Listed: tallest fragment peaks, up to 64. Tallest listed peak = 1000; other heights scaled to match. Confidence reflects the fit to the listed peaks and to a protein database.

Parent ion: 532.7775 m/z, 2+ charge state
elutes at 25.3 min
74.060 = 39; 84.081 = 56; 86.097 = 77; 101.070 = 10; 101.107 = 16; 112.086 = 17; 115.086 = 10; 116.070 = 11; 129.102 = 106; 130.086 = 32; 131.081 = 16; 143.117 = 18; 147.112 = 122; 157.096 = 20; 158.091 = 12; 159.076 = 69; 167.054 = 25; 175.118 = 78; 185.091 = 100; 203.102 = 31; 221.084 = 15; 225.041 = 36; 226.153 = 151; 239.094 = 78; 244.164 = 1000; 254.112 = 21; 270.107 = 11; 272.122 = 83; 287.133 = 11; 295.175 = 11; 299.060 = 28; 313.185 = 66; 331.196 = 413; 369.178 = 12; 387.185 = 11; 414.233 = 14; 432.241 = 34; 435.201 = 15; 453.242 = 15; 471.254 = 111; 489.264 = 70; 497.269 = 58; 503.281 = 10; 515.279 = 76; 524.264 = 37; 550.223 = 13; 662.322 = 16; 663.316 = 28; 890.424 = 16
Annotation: 175.118: y1, 662.322: b6, 890.424: b8, 158.091: y1-NH3, 524.264: precursor-NH3^2, 74.060: immonium T, 86.097: immonium L/I, 112.086: immonium R-NH3
Matches: {"RDATFAIDR": "40%"}

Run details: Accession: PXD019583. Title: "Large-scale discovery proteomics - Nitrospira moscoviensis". The biological source of the sample is Nitrospira moscoviensis. Conditions of this sample: run type: fraction series; strain: M-1; genome: NZ_CP011801.1; material: cells; medium: NOB mineral salts medium with nitrite; setting: membrane bioreactor, steady state; extract: soluble protein fraction, high pH reversed-phase fractionated; fraction: high pH fraction 2. Protease: trypsin. The instrument used was Q Exactive.